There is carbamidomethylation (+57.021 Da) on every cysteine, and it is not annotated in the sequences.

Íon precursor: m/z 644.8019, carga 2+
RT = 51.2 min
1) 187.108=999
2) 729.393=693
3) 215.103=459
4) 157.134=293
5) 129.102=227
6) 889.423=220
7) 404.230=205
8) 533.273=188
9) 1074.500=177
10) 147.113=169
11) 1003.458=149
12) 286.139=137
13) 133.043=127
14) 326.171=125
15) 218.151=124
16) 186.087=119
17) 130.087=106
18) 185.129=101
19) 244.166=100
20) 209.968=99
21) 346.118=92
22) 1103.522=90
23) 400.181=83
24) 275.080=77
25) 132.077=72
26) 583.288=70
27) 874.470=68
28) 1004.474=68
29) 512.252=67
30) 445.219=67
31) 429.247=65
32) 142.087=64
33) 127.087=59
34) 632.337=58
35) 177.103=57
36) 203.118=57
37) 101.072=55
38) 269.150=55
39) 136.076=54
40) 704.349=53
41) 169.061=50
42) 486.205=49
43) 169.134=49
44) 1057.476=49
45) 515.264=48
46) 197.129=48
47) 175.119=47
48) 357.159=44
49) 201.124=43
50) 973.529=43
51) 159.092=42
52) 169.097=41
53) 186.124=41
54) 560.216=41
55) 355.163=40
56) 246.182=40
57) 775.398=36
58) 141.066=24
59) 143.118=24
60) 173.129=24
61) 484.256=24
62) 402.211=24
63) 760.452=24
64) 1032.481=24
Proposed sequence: DVANCPVEWAK
Reliability: confident
Chemical formula: C56H85N15O18S; Monoisotopic mass: 1287.5918 Da; Error: -2.0 ppm; Protein: Bifunctional carbon monoxide dehydrogenase/acetyl-CoA synthase, subunit delta (CD630_07250, Q189S1); Position in protein: 71-81; Taxon: Clostridioides difficile; Measured neutral mass: 1287.589 Da; Order taken from the database: D1-V2
Fragment ions:
1) 187.108=999 = a2
2) 729.393=693 = y6
3) 215.103=459 = b2
4) 157.134=293 = n/a
5) 129.102=227 = y1-H2O
6) 889.423=220 = y7
7) 404.230=205 = y3
8) 533.273=188 = y4
9) 1074.500=177 = y9
10) 147.113=169 = y1
11) 1003.458=149 = y8
12) 286.139=137 = b3
13) 133.043=127 = immonium C(cam)
14) 326.171=125 = int PVE
15) 218.151=124 = y2
16) 186.087=119 = int AN
17) 130.087=106 = y1-NH3
18) 185.129=101 = n/a
19) 244.166=100 = n/a
20) 209.968=99 = n/a
21) 346.118=92 = int ANC
22) 1103.522=90 = n/a
23) 400.181=83 = b4
24) 275.080=77 = int NC
25) 132.077=72 = n/a
26) 583.288=70 = int PVEWA
27) 874.470=68 = n/a
28) 1004.474=68 = n/a
29) 512.252=67 = int PVEW
30) 445.219=67 = y7++
31) 429.247=65 = n/a
32) 142.087=64 = n/a
33) 127.087=59 = n/a
34) 632.337=58 = y5
35) 177.103=57 = n/a
36) 203.118=57 = n/a
37) 101.072=55 = n/a
38) 269.150=55 = n/a
39) 136.076=54 = n/a
40) 704.349=53 = n/a
41) 169.061=50 = n/a
42) 486.205=49 = int CPVE
43) 169.134=49 = int PV-CO
44) 1057.476=49 = y9-NH3
45) 515.264=48 = y4-H2O
46) 197.129=48 = int PV
47) 175.119=47 = n/a
48) 357.159=44 = int CPV
49) 201.124=43 = y2-NH3
50) 973.529=43 = n/a
51) 159.092=42 = immonium W
52) 169.097=41 = n/a
53) 186.124=41 = n/a
54) 560.216=41 = b5
55) 355.163=40 = n/a
56) 246.182=40 = n/a
57) 775.398=36 = n/a
58) 141.066=24 = n/a
59) 143.118=24 = n/a
60) 173.129=24 = n/a
61) 484.256=24 = n/a
62) 402.211=24 = n/a
63) 760.452=24 = n/a
64) 1032.481=24 = n/a

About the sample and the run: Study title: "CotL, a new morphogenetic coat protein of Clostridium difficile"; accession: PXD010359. Taxon: Clostridioides difficile 630. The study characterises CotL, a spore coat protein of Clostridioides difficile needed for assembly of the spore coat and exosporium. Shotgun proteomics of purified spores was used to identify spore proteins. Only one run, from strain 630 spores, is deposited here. Conditions of this sample: strain: 630; material: spores; extract: total spore proteins, urea 8 M. Enzyme used for proteolysis: trypsin. Measured on Q Exactive HF (HCD).